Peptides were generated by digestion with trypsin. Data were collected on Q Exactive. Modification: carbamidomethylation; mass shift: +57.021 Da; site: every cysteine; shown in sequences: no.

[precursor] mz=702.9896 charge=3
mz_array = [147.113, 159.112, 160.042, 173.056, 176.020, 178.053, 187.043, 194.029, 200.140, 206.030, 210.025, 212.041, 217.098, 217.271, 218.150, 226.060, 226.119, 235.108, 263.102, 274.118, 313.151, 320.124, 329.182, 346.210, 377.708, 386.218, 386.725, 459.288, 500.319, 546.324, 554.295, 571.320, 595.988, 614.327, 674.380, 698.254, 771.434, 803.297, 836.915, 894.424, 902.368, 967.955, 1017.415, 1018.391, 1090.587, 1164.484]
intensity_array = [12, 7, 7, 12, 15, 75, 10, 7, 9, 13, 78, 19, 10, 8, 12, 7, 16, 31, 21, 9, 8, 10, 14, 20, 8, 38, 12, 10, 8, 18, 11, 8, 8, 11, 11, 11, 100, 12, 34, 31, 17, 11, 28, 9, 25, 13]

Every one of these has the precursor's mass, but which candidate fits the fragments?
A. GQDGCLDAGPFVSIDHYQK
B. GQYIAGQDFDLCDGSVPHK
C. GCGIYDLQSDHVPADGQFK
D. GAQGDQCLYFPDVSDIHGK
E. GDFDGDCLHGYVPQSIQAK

(E)
Matched fragment ions of the b and y series: 1 for A, 1 for B, 1 for C, 1 for D and 15 for E.

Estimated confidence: 99%
Peak annotations: 147.11: y1+, 173.06: b2+, 200.14: y2-H2O+, 218.15: y2+, 226.12: int. PQ, 235.11: int. DF-CO, 263.10: int. DF, 313.15: int. PQS, 320.12: b3+, 329.18: y3-NH3+, 346.21: y3+, 377.71: y7-NH3++, 386.22: y7++, 459.29: y4+, 546.32: y5+, 554.30: int. PQSIQ, 614.33: y11++, 674.38: y6+, 771.43: y7+, 836.92: y15++, 894.42: y16++, 967.96: y17++, 1090.59: y10+